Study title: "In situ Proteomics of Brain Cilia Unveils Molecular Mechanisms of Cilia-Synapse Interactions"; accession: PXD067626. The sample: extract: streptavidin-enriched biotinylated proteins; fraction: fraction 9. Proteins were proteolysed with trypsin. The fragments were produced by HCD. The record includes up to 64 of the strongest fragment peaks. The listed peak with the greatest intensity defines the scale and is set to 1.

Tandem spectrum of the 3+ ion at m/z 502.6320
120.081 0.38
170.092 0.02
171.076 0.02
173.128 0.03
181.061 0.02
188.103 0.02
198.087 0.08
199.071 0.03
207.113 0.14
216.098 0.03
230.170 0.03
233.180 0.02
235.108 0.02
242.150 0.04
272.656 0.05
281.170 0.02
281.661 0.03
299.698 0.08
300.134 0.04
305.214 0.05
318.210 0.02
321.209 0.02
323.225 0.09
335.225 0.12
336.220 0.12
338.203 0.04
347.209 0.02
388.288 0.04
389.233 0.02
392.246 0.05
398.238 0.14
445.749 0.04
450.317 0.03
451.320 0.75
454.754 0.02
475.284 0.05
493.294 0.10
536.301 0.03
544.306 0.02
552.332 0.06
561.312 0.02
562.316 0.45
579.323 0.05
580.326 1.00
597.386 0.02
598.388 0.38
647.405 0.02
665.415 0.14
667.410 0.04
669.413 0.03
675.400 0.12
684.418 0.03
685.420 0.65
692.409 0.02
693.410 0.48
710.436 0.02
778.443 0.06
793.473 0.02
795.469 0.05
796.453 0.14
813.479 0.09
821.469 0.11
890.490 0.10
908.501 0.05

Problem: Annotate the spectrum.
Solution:
  120.08 immonium F
  188.10 QS-CO internal
  198.09 QS-H2O internal
  207.11 SF-CO internal
  216.10 QS internal
  235.11 SF internal
  242.15 IQ internal
  299.70 y2++
  305.21 intact tag
  392.25 b1
  398.24 y4-H2O++
  451.32 y1
  475.28 b2-H2O
  493.29 b2
  552.33 a3
  562.32 b3-H2O
  580.33 b3
  598.39 y2
  665.42 a4
  667.41 y3-H2O
  675.40 b4-H2O
  685.42 y3
  693.41 b4
  793.47 a5
  795.47 y4-H2O
  796.45 y4-NH3
  813.48 y4
  821.47 b5
  890.49 b6-H2O
  908.50 b6

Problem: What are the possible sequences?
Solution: [+304.2071]-STSIQSFK[+304.2071]
Probability correct: 99%

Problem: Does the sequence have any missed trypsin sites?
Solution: No missed sites.